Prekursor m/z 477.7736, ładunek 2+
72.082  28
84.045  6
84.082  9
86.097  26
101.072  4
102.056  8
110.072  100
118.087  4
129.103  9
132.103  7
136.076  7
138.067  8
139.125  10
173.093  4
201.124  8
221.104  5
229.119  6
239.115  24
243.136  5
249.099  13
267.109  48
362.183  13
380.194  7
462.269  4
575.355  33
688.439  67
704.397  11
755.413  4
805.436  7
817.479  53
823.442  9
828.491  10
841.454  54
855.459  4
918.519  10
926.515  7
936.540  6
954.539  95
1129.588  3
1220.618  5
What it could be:
  HELVSTRI 99%
Elemental formula: C41H71N13O13
Matched intensity: 74%
Backbone bonds with an ion: 4 of 7
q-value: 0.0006
From protein: 1-phosphatidylinositol 3-phosphate 5-kinase (PIKFYVE, Q9Y2I7)
Species: Homo sapiens
Precursor neutral mass: 953.533 Da
Residues the ladder does not order: V4-R7
Peak annotations: 72.082 = immonium V | 84.045 = immonium E-H2O | 86.097 = immonium L/I | 102.056 = immonium E | 110.072 = immonium H | 132.103 = y1 | 239.115 = a2 | 243.136 = internal-EL | 249.099 = b2-H2O | 267.109 = b2 | 362.183 = b3-H2O | 380.194 = b3 | 575.355 = y5 | 688.439 = y6 | 805.436 = b7-H2O | 817.479 = y7 | 823.442 = b7 | 954.539 = parent

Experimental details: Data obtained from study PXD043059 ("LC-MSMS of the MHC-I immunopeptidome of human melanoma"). The sample under study is from Homo sapiens. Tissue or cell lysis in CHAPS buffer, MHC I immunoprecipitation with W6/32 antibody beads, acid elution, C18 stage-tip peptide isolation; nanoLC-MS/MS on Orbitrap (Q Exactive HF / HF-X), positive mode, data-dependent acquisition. Sample conditions: extract: MHC class I immunoprecipitated peptides. Undigested sample; no protease applied.